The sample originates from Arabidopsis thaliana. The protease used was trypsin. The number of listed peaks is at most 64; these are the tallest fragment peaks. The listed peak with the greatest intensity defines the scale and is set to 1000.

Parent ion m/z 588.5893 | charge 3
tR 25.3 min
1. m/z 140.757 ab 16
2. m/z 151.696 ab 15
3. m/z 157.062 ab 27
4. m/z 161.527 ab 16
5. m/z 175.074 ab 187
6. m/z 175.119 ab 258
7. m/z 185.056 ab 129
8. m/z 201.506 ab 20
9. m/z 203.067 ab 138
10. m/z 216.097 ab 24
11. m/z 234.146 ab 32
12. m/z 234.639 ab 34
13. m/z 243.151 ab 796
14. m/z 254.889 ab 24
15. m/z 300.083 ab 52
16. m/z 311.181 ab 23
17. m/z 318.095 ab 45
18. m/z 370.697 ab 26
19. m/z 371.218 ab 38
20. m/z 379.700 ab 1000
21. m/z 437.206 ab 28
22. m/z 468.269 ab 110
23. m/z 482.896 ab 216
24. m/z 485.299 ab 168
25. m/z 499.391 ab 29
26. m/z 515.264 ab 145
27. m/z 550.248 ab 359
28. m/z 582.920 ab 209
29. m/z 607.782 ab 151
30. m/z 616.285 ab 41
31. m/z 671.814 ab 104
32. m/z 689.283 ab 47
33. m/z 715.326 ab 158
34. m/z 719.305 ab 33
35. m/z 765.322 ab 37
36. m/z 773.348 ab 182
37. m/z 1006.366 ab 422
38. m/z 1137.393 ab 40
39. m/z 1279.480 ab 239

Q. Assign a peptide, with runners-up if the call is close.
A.
1. DSDSQSDRDSGEPGRR: confident

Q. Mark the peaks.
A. 175.07 -> a2 | 175.12 -> y1 | 185.06 -> b2-H2O | 203.07 -> b2 | 216.10 -> internal SQ | 234.64 -> y4-NH3++ | 243.15 -> y4++ | 300.08 -> b3-H2O | 311.18 -> internal PGR | 318.10 -> b3 | 370.70 -> y7-H2O++ | 371.22 -> y3-NH3 | 379.70 -> y7++ | 468.27 -> y4-NH3 | 482.90 -> y13+++ | 485.30 -> y4 | 515.26 -> y9++ | 550.25 -> y15+++ | 582.92 -> precursor-NH3+++ | 607.78 -> y11-NH3++ | 671.81 -> y12-NH3++ | 715.33 -> y13-NH3++ | 1006.37 -> b9 | 1279.48 -> b12